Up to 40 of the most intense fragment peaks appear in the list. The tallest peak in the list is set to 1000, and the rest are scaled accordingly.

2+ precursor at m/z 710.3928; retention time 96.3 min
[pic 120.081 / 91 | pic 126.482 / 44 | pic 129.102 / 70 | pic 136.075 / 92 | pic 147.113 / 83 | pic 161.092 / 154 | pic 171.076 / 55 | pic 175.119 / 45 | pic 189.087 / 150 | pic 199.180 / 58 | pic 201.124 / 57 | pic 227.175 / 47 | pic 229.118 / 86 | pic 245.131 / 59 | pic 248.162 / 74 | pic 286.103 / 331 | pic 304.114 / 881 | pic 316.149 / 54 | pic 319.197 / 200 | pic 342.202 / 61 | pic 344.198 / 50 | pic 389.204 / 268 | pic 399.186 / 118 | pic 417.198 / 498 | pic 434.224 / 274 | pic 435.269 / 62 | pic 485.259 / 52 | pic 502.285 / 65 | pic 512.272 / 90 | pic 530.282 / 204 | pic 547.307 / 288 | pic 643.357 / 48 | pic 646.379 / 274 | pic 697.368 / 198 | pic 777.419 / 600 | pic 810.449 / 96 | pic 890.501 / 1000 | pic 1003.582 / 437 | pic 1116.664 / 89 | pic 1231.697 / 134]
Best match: TSDLILMVLDATK
Probability correct: 0.99
Theoretical neutral mass: 1418.7691 Da
Intensity explained: 90%
Cleavages seen: 11 of 12
Taxon: Sordaria macrospora
Neutral mass: 1418.771 Da
Order not shown by the fragments: T1-S2
Peak assignments:
[pic 120.081 / 91 ? | pic 126.482 / 44 ? | pic 129.102 / 70 y1-H2O | pic 136.075 / 92 ? | pic 147.113 / 83 y1 | pic 161.092 / 154 a2 | pic 171.076 / 55 b2-H2O | pic 175.119 / 45 ? | pic 189.087 / 150 b2 | pic 199.180 / 58 int(LI-CO) | pic 201.124 / 57 int(DL-CO) | pic 227.175 / 47 int(LI) | pic 229.118 / 86 int(DL) | pic 245.131 / 59 int(LM) | pic 248.162 / 74 y2 | pic 286.103 / 331 b3-H2O | pic 304.114 / 881 b3 | pic 316.149 / 54 int(SDL) | pic 319.197 / 200 y3 | pic 342.202 / 61 int(DLI) | pic 344.198 / 50 int(LMV) | pic 389.204 / 268 a4 | pic 399.186 / 118 b4-H2O | pic 417.198 / 498 b4 | pic 434.224 / 274 y4 | pic 435.269 / 62 ? | pic 485.259 / 52 ? | pic 502.285 / 65 a5 | pic 512.272 / 90 b5-H2O | pic 530.282 / 204 b5 | pic 547.307 / 288 y5 | pic 643.357 / 48 ? | pic 646.379 / 274 y6 | pic 697.368 / 198 ? | pic 777.419 / 600 y7 | pic 810.449 / 96 ? | pic 890.501 / 1000 y8 | pic 1003.582 / 437 y9 | pic 1116.664 / 89 y10 | pic 1231.697 / 134 y11]

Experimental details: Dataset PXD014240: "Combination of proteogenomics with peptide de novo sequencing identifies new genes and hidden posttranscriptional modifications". Source organism: Sordaria macrospora. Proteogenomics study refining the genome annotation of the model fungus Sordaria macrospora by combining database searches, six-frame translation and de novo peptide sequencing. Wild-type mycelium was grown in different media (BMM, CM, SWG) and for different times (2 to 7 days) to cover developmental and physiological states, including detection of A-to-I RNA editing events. Conditions of this sample: strain: R19027 (wild type); genotype: wild type; genome: PRJNA391581; material: mycelium; time: 7 days; medium: BMM liquid medium; method: trypsin digestion, pH 8. enzyme=trypsin.